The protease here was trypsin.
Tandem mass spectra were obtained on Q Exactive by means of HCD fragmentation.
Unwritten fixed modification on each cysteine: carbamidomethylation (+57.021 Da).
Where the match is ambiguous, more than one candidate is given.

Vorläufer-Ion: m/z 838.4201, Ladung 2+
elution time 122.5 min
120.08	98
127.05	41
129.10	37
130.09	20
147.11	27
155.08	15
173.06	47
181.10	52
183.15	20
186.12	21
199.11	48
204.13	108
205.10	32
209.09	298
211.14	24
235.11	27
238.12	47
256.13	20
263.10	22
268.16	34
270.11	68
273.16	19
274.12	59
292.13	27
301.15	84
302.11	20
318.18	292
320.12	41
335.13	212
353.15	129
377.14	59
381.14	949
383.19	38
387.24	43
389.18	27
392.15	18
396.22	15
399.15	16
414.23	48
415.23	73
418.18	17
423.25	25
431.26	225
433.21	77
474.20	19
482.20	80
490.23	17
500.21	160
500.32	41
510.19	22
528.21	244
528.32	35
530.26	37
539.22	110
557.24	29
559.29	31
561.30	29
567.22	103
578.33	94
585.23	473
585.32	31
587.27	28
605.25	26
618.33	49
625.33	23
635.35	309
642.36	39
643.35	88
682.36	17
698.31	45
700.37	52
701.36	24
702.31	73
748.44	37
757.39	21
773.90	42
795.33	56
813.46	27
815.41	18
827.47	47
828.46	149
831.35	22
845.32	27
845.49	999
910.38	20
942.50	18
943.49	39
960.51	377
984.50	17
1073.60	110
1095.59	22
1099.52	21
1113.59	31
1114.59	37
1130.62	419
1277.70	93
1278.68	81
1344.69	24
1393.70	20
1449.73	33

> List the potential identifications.
EPGDFGLDPLGFLNGK
Assignment confidence: 99%

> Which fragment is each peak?
mz,ion
147.11,y1 +K
204.13,y2 +G
318.18,y3 +N
431.26,y4 +L
578.33,y5 +F
635.35,y6 +G
748.44,y7 +L
845.49,y8 +P
423.25,y8^2
960.51,y9 +D
1073.60,y10 +L
1130.62,y11 +G
1277.70,y12 +F
1449.73,y14 +GD
773.90,y15^2 +P
399.15,b4
831.35,b8
129.10,y1-18
130.09,y1-17
186.12,y2-18
301.15,y3-17
414.23,y4-17
561.30,y5-17
618.33,y6-17
828.46,y8-17
942.50,y9-18
943.49,y9-17
1113.59,y11-17
209.09,b2-18
381.14,b4-18
528.21,b5-18
585.23,b6-18
698.31,b7-18
199.11,a2
256.13,a3
155.08,int PG
173.06,int GD
183.15,int PL-28
205.10,int FG
211.14,int PL
235.11,int DF-28
263.10,int DF
268.16,int PLG
270.11,int PGD
320.12,int GDF
377.14,int GDFG
383.19,int GLDP
415.23,int PLGF
433.21,int DFGL
474.20,int PGDFG
528.32,int PLGFL
642.36,int PLGFLN
120.08,immonium F
1114.59,y11-17+i

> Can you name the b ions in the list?
b4 and b8.

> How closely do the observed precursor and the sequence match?
Calculation gives m/z 838.4199, hence an error of +0.2 ppm.

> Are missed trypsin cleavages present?
Count: 0.